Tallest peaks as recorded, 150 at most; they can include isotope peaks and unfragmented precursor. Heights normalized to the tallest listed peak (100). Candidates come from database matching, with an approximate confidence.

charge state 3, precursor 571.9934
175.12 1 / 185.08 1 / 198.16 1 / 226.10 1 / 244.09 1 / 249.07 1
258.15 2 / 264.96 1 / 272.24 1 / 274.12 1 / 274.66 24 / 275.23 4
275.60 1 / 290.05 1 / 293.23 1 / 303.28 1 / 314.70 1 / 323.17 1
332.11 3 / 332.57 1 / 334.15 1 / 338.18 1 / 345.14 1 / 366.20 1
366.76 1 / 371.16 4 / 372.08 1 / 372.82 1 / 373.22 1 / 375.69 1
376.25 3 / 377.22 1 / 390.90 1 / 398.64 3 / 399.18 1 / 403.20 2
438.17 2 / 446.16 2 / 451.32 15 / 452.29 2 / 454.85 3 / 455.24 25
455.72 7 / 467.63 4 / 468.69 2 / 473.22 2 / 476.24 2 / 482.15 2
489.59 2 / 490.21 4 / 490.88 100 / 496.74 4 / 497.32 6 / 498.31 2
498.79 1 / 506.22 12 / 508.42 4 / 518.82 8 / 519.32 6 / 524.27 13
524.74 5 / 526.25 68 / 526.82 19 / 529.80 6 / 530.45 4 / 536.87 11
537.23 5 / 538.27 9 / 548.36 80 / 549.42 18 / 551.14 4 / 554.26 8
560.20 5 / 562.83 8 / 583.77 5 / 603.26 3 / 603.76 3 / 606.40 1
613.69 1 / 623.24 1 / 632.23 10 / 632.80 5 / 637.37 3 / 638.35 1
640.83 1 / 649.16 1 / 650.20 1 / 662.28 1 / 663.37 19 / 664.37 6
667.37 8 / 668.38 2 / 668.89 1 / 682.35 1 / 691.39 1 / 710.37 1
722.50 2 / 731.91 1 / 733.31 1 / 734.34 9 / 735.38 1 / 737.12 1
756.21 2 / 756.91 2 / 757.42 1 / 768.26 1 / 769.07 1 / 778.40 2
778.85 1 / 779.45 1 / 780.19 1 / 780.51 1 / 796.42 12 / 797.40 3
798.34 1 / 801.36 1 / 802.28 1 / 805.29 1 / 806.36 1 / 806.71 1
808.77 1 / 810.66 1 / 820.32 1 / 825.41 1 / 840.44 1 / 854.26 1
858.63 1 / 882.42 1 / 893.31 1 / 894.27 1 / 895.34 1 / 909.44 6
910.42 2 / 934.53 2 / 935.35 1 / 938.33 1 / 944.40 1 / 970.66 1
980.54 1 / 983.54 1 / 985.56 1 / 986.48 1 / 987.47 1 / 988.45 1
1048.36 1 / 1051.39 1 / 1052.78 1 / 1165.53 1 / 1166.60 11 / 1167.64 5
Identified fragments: 274.66 -> y2(2+), 398.64 -> b5(2+), 451.32 -> y1, 452.29 -> y1 13C, 455.24 -> b6(2+), 490.88 -> b7(2+), 524.27 -> y7(2+), 526.25 -> b8(2+), 530.45 -> y2-H2O, 548.36 -> y2, 549.42 -> y2 13C, 583.77 -> b9(2+), 632.23 -> b10(2+), 663.37 -> y3, 664.37 -> y3 13C, 667.37 -> b4, 668.38 -> b4 13C, 734.34 -> y4, 735.38 -> y4 13C, 796.42 -> b5, 797.40 -> b5 13C, 909.44 -> b6, 910.42 -> b6 13C, 1166.60 -> b9, 1167.64 -> b9 13C
Putative IDs:
- (+304.21)-SGFAELAADPK(+304.21) [99%]
Mods: a TMTpro tag on the N-terminus and a TMTpro tag on K11; Matched intensity: 64%; Organism: Streptomyces formicae; Measured neutral mass: 1712.958 Da

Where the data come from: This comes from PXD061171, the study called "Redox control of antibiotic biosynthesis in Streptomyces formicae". The sample derives from Streptomyces formicae. Sample details: material: whole-cell biomass; medium: SFM agar; time: 5 days growth. The proteins were cleaved with trypsin. MS2 spectra: CID, acquired on Orbitrap Eclipse. Fragment masses are of low resolution, good to about 0.5 m/z.